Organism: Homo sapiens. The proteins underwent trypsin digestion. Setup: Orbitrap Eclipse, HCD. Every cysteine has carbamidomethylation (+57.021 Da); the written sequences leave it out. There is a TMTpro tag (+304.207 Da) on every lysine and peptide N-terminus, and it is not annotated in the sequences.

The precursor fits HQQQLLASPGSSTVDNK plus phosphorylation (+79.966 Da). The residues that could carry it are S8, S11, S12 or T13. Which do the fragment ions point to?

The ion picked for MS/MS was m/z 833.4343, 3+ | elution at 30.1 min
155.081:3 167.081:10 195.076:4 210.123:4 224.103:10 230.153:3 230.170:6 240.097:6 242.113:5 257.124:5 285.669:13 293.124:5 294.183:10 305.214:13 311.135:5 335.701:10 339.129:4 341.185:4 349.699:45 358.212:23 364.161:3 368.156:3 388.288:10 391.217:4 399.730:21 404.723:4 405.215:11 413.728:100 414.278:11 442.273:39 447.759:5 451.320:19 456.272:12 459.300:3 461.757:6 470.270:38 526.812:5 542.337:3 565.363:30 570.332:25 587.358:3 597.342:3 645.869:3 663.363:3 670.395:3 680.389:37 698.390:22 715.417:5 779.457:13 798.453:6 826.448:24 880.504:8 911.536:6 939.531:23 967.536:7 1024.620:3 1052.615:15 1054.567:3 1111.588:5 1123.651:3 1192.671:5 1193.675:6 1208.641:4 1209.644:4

S8 is the site: HQQQLLAS(+79.97)PGSSTVDNK. ion(s): y(7) at 1054.567, y(8) at 1111.588 and y(9) at 1208.641 | fits: S8 | does not fit: S11. ion(s): y(6) at 967.536, y(8) at 1111.588 and y(9) at 1208.641 | fits: S8 | does not fit: S12. Evidence: y(5) at 880.504, y(6) at 967.536 and y(8) at 1111.588. Fits S8. Does not fit T13.

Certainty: 99%
Fragment annotation: 451.320 [y(1)] | 565.363 [y(2)] | 680.389 [y(3)] | 779.457 [y(4)] | 880.504 [y(5)] | 967.536 [y(6)] | 1054.567 [y(7)] | 1111.588 [y(8)] | 1208.641 [y(9)] | 442.273 [b(1)] | 570.332 [b(2)] | 285.669 [b(2)^2] | 698.390 [b(3)] | 349.699 [b(3)^2] | 826.448 [b(4)] | 413.728 [b(4)^2] | 939.531 [b(5)] | 470.270 [b(5)^2] | 1052.615 [b(6)] | 526.812 [b(6)^2] | 1123.651 [b(7)] | 663.363 [y(3)-NH3] | 341.185 [b(3)-NH3^2] | 404.723 [b(4)-H2O^2] | 405.215 [b(4)-NH3^2] | 461.757 [b(5)-NH3^2] | 1192.671 [b(8)-H3PO4] | 414.278 [a(1)] | 542.337 [a(2)] | 670.395 [a(3)] | 798.453 [a(4)] | 911.536 [a(5)] | 1024.620 [a(6)] | 155.081 [internal-PG] | 224.103 [internal-PGS-H2O] | 242.113 [internal-PGS] | 257.124 [internal-QQ] | 305.214 [tag ion] | 1193.675 [b(8)-H3PO4 isotope] | 1209.644 [y(9) isotope]